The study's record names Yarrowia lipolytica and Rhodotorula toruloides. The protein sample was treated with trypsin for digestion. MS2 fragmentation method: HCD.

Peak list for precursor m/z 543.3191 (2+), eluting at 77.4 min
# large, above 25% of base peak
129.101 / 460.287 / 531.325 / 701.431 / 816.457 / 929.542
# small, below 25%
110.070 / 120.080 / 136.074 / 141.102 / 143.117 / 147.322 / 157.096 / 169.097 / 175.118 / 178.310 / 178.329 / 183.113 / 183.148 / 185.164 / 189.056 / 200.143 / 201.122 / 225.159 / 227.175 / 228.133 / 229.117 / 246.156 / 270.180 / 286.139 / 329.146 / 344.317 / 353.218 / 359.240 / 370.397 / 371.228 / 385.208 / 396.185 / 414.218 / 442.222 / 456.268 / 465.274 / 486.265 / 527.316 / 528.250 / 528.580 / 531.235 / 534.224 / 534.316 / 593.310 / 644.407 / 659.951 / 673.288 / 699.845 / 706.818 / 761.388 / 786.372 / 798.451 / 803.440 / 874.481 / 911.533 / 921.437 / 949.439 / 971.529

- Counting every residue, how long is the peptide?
  The peptide has 11 residues.

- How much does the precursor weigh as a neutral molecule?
  1084.624 Da, which is the difference m/z − 1.00728 multiplied by 2.

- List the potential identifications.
  GVLN[Deamidated]GLATLAR
Assignment confidence: 99%

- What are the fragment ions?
  * 129.101 = a2
* 157.096 = b2
* 175.118 = y1
* 201.122 = int(LN[Deamidated]-CO)
* 229.117 = int(LN[Deamidated])
* 246.156 = y2
* 270.180 = b3
* 286.139 = int(LN[Deamidated]G)
* 359.240 = y3
* 385.208 = b4
* 456.268 = y9-H2O²⁺
* 460.287 = y4
* 465.274 = y9²⁺
* 531.325 = y5
* 534.316 = parent-H2O²⁺
* 644.407 = y6
* 701.431 = y7
* 798.451 = y8-H2O
* 816.457 = y8
* 929.542 = y9